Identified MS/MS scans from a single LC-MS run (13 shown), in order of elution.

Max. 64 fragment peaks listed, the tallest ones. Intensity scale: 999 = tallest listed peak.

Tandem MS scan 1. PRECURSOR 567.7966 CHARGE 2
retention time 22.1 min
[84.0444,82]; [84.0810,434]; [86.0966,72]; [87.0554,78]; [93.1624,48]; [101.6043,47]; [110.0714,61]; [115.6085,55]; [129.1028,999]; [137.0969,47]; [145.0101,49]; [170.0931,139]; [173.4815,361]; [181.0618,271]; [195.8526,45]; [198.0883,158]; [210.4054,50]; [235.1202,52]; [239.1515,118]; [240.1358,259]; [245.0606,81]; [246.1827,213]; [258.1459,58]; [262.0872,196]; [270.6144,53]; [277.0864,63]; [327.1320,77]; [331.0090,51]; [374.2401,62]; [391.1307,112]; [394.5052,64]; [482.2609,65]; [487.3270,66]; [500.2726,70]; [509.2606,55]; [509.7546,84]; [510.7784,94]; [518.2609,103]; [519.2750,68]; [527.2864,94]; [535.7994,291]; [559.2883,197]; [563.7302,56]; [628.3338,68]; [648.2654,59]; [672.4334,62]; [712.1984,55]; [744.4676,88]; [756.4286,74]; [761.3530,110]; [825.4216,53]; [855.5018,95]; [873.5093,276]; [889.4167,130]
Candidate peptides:
* NM(+15.99)EEKIQKV 0.99
Fragment ions:
246.1827,y2
374.2401,y3
487.3270,y4
744.4676,y6
873.5093,y7
510.7784,y8^2
262.0872,b2
391.1307,b3
648.2654,b5
761.3530,b6
889.4167,b7
509.2606,b8^2
855.5018,y7-H2O
198.0883,b2-CH4SO
245.0606,b2-NH3
327.1320,b3-CH4SO
87.0554,a1
535.7994,p-CH4SO^2
559.2883,p-NH3^2
500.2726,internal-EEKI
84.0444,imm. E-H2O
84.0810,imm. K-NH3
86.0966,imm. L/I

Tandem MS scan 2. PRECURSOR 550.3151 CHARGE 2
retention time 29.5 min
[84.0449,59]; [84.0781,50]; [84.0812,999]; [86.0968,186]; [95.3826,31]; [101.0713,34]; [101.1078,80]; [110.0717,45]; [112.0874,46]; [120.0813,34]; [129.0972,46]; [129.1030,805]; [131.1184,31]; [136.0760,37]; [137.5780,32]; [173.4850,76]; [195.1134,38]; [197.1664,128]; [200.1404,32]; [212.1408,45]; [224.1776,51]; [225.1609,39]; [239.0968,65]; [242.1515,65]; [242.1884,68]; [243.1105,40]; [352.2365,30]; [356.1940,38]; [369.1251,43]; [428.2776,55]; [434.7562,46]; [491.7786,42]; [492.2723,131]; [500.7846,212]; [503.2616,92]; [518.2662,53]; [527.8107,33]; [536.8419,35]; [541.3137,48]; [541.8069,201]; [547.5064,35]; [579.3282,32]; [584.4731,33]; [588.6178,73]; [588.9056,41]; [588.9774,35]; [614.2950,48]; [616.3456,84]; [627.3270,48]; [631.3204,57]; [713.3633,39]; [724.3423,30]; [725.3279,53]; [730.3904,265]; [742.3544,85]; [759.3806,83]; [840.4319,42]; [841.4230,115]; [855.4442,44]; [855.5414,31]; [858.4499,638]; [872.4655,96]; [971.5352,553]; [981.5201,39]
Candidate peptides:
* KLQNIRDNV 0.99
Fragment ions:
503.2616,y4
616.3456,y5
730.3904,y6
858.4499,y7
971.5352,y8
242.1884,b2
434.7562,b7^2
491.7786,b8^2
713.3633,y6-NH3
840.4319,y7-H2O
841.4230,y7-NH3
224.1776,b2-H2O
225.1609,b2-NH3
352.2365,b3-H2O
101.1078,a1
541.3137,p-H2O^2
541.8069,p-NH3^2
356.1940,internal-LQN
84.0449,imm. Q-NH3
84.0812,imm. K-NH3
86.0968,imm. L/I
101.0713,imm. Q
112.0874,imm. R-NH3

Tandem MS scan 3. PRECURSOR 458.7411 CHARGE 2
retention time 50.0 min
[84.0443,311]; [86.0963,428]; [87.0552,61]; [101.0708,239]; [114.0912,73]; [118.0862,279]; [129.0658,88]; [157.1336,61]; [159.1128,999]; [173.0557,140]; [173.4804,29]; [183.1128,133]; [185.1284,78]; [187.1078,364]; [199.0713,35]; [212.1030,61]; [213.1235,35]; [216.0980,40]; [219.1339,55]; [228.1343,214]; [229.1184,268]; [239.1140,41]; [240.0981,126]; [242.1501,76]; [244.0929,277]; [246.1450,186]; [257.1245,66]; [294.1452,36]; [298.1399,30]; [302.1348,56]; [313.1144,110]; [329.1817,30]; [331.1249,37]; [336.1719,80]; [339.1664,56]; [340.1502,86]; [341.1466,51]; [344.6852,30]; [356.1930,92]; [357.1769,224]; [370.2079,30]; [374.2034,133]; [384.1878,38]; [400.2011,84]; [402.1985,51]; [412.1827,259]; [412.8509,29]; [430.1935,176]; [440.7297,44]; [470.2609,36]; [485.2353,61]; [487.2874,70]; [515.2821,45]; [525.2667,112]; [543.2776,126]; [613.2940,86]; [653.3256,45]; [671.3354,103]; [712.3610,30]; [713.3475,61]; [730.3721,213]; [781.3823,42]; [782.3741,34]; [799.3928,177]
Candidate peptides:
* SVDGAIQQV 0.99
Fragment ions:
118.0862,y1
246.1450,y2
374.2034,y3
487.2874,y4
730.3721,y7
187.1078,b2
302.1348,b3
430.1935,b5
543.2776,b6
671.3354,b7
799.3928,b8
228.1343,y2-H2O
229.1184,y2-NH3
356.1930,y3-H2O
357.1769,y3-NH3
470.2609,y4-NH3
712.3610,y7-H2O
713.3475,y7-NH3
341.1466,b4-H2O
412.1827,b5-H2O
525.2667,b6-H2O
653.3256,b7-H2O
781.3823,b8-H2O
782.3741,b8-NH3
159.1128,a2
402.1985,a5
515.2821,a6
129.0658,internal-GA
157.1336,internal-AI-CO
173.0557,internal-DG
185.1284,internal-AI
242.1501,internal-IQ
244.0929,internal-DGA
257.1245,internal-QQ
370.2079,internal-IQQ
84.0443,imm. Q-NH3
86.0963,imm. L/I
101.0708,imm. Q

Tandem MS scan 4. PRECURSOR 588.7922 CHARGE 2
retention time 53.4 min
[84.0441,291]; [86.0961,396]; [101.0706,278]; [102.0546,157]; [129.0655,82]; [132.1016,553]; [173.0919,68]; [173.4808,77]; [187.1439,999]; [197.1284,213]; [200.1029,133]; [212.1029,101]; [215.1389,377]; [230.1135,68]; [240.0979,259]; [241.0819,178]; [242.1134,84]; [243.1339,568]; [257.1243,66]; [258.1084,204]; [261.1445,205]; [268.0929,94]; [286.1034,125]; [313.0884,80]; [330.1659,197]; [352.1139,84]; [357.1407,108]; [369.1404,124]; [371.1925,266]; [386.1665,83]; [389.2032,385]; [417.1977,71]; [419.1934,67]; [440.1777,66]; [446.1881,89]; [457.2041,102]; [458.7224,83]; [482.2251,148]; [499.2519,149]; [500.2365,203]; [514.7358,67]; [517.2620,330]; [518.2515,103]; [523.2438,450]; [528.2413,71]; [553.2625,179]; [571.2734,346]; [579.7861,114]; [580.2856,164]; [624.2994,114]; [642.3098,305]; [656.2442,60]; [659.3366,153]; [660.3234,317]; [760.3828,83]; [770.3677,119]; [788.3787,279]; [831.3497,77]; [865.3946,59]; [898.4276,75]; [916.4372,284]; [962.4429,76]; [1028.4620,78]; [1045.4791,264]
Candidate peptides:
* TLDSTAAQQEL 0.99
Fragment ions:
132.1016,y1
261.1445,y2
389.2032,y3
517.2620,y4
659.3366,y6
760.3828,y7
962.4429,y9
215.1389,b2
330.1659,b3
417.1977,b4
660.3234,b7
788.3787,b8
916.4372,b9
1045.4791,b10
243.1339,y2-H2O
371.1925,y3-H2O
499.2519,y4-H2O
197.1284,b2-H2O
500.2365,b5-H2O
571.2734,b6-H2O
642.3098,b7-H2O
770.3677,b8-H2O
898.4276,b9-H2O
1028.4620,b10-NH3
187.1439,a2
579.7861,p-H2O^2
173.0919,internal-TA
200.1029,internal-AQ
230.1135,internal-QE-CO
240.0979,internal-QE-H2O
257.1243,internal-QQ
258.1084,internal-QE
386.1665,internal-QQE
457.2041,internal-AQQE
84.0441,imm. E-H2O
86.0961,imm. L/I
101.0706,imm. Q
102.0546,imm. E
580.2856,p-H2O^2 M+1

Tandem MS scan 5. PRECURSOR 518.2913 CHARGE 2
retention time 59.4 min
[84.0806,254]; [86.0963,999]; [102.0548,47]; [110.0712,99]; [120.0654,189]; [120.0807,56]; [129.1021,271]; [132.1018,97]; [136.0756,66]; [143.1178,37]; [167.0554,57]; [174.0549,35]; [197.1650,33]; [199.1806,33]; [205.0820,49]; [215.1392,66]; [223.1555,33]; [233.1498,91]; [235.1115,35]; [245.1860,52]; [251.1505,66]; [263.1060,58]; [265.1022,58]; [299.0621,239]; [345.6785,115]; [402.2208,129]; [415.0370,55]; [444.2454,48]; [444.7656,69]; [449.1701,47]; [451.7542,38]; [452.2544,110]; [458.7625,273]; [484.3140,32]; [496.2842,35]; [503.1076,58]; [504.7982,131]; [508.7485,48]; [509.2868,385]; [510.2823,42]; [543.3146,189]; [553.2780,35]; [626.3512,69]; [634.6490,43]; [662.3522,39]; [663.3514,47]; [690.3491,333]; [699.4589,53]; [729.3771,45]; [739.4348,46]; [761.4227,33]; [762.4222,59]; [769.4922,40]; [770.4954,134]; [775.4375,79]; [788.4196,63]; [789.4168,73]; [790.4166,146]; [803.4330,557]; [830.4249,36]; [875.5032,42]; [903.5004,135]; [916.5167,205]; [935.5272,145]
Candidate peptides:
* KLSDVM(+15.99)ILT 0.98
Fragment ions:
120.0654,y1
233.1498,y2
444.2454,b4
543.3146,b5
690.3491,b6
345.6785,b6^2
803.4330,b7
402.2208,b7^2
916.5167,b8
458.7625,b8^2
102.0548,y1-H2O
215.1392,y2-H2O
626.3512,b6-CH4SO
739.4348,b7-CH4SO
662.3522,a6
775.4375,a7
509.2868,p-H2O^2
449.1701,internal-SDVM(+15.99)
84.0806,imm. K-NH3
86.0963,imm. L/I

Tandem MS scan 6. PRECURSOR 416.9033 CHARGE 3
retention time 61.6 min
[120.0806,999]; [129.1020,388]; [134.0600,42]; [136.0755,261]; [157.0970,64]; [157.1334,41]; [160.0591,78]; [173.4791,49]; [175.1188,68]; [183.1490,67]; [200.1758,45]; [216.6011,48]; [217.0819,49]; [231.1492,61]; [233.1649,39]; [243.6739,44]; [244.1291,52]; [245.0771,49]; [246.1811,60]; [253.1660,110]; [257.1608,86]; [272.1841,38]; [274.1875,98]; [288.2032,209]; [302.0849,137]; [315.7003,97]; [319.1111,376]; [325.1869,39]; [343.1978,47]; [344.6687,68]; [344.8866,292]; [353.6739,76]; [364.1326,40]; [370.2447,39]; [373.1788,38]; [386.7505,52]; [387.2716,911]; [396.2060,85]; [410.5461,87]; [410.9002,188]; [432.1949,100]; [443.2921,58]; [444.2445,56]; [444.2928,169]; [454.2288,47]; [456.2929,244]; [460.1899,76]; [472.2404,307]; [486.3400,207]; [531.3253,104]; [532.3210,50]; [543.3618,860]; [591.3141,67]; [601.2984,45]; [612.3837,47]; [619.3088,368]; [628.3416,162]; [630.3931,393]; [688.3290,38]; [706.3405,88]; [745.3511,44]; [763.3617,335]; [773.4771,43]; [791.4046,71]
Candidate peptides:
* KVDEFSGVLRV 0.99
Fragment ions:
274.1875,y2
387.2716,y3
486.3400,y4
243.6739,y4^2
543.3618,y5
272.1841,y5^2
630.3931,y6
315.7003,y6^2
343.1978,b3
472.2404,b4
619.3088,b5
706.3405,b6
353.6739,b6^2
763.3617,b7
257.1608,y2-NH3
370.2447,y3-NH3
612.3837,y6-H2O
325.1869,b3-H2O
454.2288,b4-H2O
601.2984,b5-H2O
688.3290,b6-H2O
344.6687,b6-H2O^2
745.3511,b7-H2O
373.1788,b7-H2O^2
200.1758,a2
444.2445,a4
591.3141,a5
410.9002,p-H2O^3
129.1020,internal-GV-CO
157.0970,internal-GV
217.0819,internal-DE-CO
244.1291,internal-SGV
245.0771,internal-DE
120.0806,imm. F

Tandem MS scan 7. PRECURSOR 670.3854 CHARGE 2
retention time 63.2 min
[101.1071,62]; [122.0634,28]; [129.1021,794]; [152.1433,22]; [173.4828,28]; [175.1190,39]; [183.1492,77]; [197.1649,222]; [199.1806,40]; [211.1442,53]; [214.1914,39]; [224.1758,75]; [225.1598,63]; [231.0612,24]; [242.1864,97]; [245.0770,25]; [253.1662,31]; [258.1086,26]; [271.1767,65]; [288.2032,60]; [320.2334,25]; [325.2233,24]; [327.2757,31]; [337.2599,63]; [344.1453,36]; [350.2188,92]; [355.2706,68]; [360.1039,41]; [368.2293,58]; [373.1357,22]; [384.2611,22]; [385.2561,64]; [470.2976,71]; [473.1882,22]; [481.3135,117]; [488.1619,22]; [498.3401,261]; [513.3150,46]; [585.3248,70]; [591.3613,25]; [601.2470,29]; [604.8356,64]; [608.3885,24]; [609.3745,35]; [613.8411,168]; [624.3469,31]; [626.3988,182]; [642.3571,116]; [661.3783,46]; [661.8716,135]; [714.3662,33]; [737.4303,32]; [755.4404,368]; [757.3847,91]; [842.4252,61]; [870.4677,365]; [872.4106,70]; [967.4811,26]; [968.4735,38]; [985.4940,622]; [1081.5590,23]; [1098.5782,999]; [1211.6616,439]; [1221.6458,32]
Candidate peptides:
* KLLDDEQPLRL 0.99
Fragment ions:
288.2032,y2
498.3401,y4
626.3988,y5
755.4404,y6
870.4677,y7
985.4940,y8
1098.5782,y9
1211.6616,y10
242.1864,b2
355.2706,b3
470.2976,b4
585.3248,b5
714.3662,b6
842.4252,b7
604.8356,b10^2
271.1767,y2-NH3
384.2611,y3-NH3
481.3135,y4-NH3
609.3745,y5-NH3
737.4303,y6-H2O
967.4811,y8-H2O
968.4735,y8-NH3
1081.5590,y9-NH3
224.1758,b2-H2O
225.1598,b2-NH3
337.2599,b3-H2O
101.1071,a1
214.1914,a2
327.2757,a3
661.3783,p-H2O^2
661.8716,p-NH3^2
183.1492,internal-PL-CO
211.1442,internal-PL
231.0612,internal-DD
245.0770,internal-DE
258.1086,internal-EQ
344.1453,internal-LDD
360.1039,internal-DDE
373.1357,internal-DEQ
473.1882,internal-LDDE
488.1619,internal-DDEQ

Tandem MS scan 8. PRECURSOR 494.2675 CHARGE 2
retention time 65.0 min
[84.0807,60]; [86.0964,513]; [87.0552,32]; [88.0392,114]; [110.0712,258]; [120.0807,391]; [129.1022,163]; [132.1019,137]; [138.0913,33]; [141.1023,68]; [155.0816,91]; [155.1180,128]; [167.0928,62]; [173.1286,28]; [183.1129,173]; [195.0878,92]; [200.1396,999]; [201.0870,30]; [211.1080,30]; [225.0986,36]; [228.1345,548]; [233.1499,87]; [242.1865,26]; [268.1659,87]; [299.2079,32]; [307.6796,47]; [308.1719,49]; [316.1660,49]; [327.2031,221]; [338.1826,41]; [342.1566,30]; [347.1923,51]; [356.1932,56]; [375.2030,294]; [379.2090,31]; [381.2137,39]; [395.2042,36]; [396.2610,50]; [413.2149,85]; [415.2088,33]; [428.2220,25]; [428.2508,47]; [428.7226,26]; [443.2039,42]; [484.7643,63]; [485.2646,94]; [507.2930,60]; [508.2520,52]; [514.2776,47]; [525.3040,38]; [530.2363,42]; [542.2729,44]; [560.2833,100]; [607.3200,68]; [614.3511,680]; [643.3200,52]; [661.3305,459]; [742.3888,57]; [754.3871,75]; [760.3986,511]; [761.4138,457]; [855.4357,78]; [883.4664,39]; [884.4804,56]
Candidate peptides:
* NLVTFGHSL 0.99
Fragment ions:
132.1019,y1
356.1932,y3
413.2149,y4
560.2833,y5
661.3305,y6
760.3986,y7
228.1345,b2
327.2031,b3
428.2508,b4
428.7226,b8^2
338.1826,y3-H2O
395.2042,y4-H2O
542.2729,y5-H2O
643.3200,y6-H2O
742.3888,y7-H2O
211.1080,b2-NH3
87.0552,a1
200.1396,a2
299.2079,a3
485.2646,p-H2O^2
167.0928,internal-GH-CO
195.0878,internal-GH
225.0986,internal-HS
342.1566,internal-FGH
443.2039,internal-TFGH
86.0964,imm. L/I
110.0712,imm. H
120.0807,imm. F

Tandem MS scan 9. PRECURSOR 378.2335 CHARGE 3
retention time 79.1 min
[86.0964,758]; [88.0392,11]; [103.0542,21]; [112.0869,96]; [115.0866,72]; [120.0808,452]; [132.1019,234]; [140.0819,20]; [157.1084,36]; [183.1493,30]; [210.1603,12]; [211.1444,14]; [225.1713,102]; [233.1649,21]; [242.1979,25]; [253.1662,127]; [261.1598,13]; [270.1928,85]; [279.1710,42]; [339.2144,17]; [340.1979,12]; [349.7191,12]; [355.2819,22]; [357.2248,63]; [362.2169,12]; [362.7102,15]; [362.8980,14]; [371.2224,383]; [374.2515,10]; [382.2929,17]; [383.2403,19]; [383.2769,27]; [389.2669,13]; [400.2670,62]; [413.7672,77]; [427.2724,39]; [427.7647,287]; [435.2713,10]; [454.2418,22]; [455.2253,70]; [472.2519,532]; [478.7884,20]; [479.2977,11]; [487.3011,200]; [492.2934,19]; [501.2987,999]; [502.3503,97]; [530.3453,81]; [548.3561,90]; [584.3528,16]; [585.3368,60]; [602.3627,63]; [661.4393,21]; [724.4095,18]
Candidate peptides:
* RISDIRLFI 0.99
Fragment ions:
132.1019,y1
279.1710,y2
548.3561,y4
661.4393,y5
270.1928,b2
357.2248,b3
472.2519,b4
585.3368,b5
371.2224,b6^2
427.7647,b7^2
501.2987,b8^2
261.1598,y2-H2O
530.3453,y4-H2O
253.1662,b2-NH3
339.2144,b3-H2O
340.1979,b3-NH3
454.2418,b4-H2O
455.2253,b4-NH3
724.4095,b6-NH3
362.2169,b6-H2O^2
362.7102,b6-NH3^2
492.2934,b8-H2O^2
242.1979,a2
383.2769,internal-IRL
86.0964,imm. L/I
88.0392,imm. D
112.0869,imm. R-NH3
120.0808,imm. F

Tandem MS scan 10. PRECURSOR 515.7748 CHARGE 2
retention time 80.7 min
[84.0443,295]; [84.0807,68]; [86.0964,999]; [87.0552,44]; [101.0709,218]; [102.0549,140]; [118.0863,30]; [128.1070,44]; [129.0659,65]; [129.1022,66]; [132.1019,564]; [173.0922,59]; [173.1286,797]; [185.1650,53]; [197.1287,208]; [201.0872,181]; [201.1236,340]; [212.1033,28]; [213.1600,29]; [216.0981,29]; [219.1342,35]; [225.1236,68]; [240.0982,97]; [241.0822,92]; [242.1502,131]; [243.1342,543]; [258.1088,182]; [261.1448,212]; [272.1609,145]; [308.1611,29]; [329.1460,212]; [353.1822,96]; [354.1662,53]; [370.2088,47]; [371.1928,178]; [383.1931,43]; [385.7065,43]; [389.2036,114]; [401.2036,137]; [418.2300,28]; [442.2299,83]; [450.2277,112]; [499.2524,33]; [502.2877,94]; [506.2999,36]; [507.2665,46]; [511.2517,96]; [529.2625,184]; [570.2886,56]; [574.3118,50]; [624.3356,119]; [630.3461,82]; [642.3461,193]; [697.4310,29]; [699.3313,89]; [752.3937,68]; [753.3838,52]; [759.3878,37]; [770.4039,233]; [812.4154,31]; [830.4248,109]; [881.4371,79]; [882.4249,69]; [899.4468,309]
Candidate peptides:
* SIAEQLQEL 0.99
Fragment ions:
132.1019,y1
261.1448,y2
389.2036,y3
502.2877,y4
630.3461,y5
759.3878,y6
830.4248,y7
201.1236,b2
272.1609,b3
401.2036,b4
529.2625,b5
642.3461,b6
770.4039,b7
899.4468,b8
243.1342,y2-H2O
371.1928,y3-H2O
812.4154,y7-H2O
383.1931,b4-H2O
511.2517,b5-H2O
624.3356,b6-H2O
752.3937,b7-H2O
753.3838,b7-NH3
881.4371,b8-H2O
882.4249,b8-NH3
173.1286,a2
507.2665,p-NH3^2
173.0922,internal-AE-CO
201.0872,internal-AE
240.0982,internal-EQ-H2O
242.1502,internal-QL
258.1088,internal-EQ
329.1460,internal-AEQ
370.2088,internal-QLQ
442.2299,internal-IAEQ
499.2524,internal-EQLQ
84.0443,imm. E-H2O
86.0964,imm. L/I
101.0709,imm. Q
102.0549,imm. E

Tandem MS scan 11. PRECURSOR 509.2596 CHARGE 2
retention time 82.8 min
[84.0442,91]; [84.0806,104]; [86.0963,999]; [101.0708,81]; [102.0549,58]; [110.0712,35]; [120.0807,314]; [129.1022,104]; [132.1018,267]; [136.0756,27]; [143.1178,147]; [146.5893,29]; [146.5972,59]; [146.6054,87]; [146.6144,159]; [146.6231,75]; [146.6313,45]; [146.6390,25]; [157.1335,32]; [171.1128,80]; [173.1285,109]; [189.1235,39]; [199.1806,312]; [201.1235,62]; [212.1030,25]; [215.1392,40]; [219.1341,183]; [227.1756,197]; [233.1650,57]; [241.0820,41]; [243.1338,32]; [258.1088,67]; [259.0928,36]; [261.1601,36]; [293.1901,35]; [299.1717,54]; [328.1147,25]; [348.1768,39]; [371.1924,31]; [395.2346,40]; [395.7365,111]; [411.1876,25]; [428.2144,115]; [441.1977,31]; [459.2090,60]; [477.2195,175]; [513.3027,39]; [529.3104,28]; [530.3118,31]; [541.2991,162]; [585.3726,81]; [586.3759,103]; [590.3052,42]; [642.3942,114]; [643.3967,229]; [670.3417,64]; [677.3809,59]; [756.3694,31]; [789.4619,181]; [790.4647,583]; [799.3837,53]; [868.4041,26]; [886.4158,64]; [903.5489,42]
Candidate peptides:
* GLQEIEESL 0.99
Fragment ions:
132.1018,y1
219.1341,y2
348.1768,y3
477.2195,y4
590.3052,y5
171.1128,b2
299.1717,b3
428.2144,b4
541.2991,b5
670.3417,b6
799.3837,b7
886.4158,b8
201.1235,y2-H2O
459.2090,y4-H2O
411.1876,b4-NH3
868.4041,b8-H2O
143.1178,a2
513.3027,a5
371.1924,internal-LQE
84.0442,imm. E-H2O
86.0963,imm. L/I
101.0708,imm. Q
102.0549,imm. E

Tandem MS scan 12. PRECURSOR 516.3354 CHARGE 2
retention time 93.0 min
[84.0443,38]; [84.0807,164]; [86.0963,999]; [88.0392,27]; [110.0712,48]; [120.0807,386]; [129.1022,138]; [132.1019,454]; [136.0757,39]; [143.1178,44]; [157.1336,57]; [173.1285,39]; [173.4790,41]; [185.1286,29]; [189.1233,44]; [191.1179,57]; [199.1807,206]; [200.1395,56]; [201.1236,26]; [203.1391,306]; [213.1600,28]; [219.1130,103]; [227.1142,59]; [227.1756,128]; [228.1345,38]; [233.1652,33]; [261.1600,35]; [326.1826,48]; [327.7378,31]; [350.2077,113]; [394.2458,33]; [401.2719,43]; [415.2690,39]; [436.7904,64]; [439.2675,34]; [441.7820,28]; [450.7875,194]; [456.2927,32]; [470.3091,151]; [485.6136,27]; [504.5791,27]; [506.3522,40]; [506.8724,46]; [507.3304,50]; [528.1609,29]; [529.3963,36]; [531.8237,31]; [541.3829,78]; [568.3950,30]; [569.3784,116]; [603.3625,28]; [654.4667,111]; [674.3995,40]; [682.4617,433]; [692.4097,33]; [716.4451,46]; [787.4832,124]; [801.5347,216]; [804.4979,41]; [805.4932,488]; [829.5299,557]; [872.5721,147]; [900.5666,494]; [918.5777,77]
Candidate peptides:
* LLSRVLFAL 0.95
Fragment ions:
132.1019,y1
203.1391,y2
350.2077,y3
805.4932,y7
918.5777,y8
227.1756,b2
470.3091,b4
569.3784,b5
682.4617,b6
829.5299,b7
415.2690,b7^2
900.5666,b8
450.7875,b8^2
185.1286,y2-H2O
787.4832,y7-H2O
394.2458,y7-H2O^2
441.7820,b8-H2O^2
199.1807,a2
541.3829,a5
654.4667,a6
801.5347,a7
872.5721,a8
507.3304,p-H2O^2
173.1285,internal-LS-CO
191.1179,internal-FA-CO
201.1236,internal-LS
213.1600,internal-VL
219.1130,internal-FA
233.1652,internal-LF-CO
261.1600,internal-LF
456.2927,internal-LSRV
86.0963,imm. L/I
120.0807,imm. F

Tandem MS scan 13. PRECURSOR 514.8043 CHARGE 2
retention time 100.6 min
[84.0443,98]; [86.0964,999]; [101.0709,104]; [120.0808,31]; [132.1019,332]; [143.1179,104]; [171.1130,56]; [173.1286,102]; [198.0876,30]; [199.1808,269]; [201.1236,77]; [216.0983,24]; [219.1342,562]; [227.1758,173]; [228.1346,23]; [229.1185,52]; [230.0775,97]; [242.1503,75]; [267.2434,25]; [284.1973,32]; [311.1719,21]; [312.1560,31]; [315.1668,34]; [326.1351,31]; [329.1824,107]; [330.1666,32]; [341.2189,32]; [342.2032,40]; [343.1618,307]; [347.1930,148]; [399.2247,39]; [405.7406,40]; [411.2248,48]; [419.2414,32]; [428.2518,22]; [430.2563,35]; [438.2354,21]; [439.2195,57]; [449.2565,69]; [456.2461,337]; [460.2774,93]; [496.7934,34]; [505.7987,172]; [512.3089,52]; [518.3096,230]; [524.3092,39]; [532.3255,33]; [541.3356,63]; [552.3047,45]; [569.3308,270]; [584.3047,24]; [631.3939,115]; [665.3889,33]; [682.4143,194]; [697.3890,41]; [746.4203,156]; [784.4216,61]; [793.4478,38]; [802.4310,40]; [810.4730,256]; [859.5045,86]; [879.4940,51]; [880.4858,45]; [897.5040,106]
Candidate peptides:
* IINDLLQSL 0.99
Fragment ions:
132.1019,y1
219.1342,y2
347.1930,y3
460.2774,y4
802.4310,y7
227.1758,b2
341.2189,b3
456.2461,b4
569.3308,b5
682.4143,b6
810.4730,b7
897.5040,b8
201.1236,y2-H2O
329.1824,y3-H2O
330.1666,y3-NH3
784.4216,y7-H2O
438.2354,b4-H2O
439.2195,b4-NH3
552.3047,b5-NH3
665.3889,b6-NH3
793.4478,b7-NH3
879.4940,b8-H2O
880.4858,b8-NH3
199.1808,a2
428.2518,a4
541.3356,a5
505.7987,p-H2O^2
198.0876,internal-QS-H2O
216.0983,internal-QS
228.1346,internal-IN
229.1185,internal-DL
230.0775,internal-ND
242.1503,internal-LQ
342.2032,internal-DLL
343.1618,internal-IND
84.0443,imm. Q-NH3
86.0964,imm. L/I
101.0709,imm. Q
Likely interfering peptide: GLLDLPFRV [z=2] - b2 171.1130, b3 284.1973, b4 399.2247, b5 512.3089, y4 518.3096, y5 631.3939, y6 746.4203, y7 859.5045

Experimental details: In terms of species, the sample is from Homo sapiens. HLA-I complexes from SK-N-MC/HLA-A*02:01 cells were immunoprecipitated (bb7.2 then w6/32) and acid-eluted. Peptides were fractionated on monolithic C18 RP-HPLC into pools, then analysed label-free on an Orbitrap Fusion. Conditions of this sample: run type: fraction series; strain: SK-N-MC expressing HLA-A*02:01; material: cells; health: Ewing sarcoma; treatment: interferon gamma; dose: 100 IU/mL; time: 24 h; extract: HLA class I peptides (bb7.2 immunoprecipitation); fraction: 3. No enzymatic digestion preceded the measurement of these peptides. Which instrument and fragmentation? Orbitrap Fusion and HCD.